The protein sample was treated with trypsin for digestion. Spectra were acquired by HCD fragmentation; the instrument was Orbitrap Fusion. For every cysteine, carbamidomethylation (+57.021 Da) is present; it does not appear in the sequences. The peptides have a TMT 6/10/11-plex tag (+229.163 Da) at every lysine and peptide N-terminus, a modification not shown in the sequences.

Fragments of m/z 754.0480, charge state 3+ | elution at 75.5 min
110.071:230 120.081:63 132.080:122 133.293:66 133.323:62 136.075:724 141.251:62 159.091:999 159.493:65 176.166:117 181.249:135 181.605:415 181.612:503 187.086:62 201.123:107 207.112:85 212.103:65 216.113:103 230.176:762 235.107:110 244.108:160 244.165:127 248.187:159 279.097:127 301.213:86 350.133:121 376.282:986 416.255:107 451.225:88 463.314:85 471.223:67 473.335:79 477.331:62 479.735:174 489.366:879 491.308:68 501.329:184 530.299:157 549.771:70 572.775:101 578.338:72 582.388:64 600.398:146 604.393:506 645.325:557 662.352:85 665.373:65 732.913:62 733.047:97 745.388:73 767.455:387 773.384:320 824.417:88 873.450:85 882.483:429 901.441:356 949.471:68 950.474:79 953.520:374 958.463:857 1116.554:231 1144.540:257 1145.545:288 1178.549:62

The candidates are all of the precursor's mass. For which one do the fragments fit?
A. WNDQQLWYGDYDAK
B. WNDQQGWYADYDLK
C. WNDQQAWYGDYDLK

The peptide is WNDQQGWYADYDLK (B). b and y ions that find a matching peak: 6 for A, 13 for B and 10 for C.

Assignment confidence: 99%
Fragment assignments:
Imm-W 159.091
y1 376.282
y2 489.366
b6 958.463
Imm-Y 136.075
b3 645.325
y3 604.393
y5 882.483
y4 767.455
y6 953.520
b5 901.441
b4 773.384
b7 M+1 1145.545
b7 1144.540
a7 1116.554
internal-GW 244.108
b2 530.299
b1 416.255
internal-GW-CO 216.113
a5 873.450
a4 745.388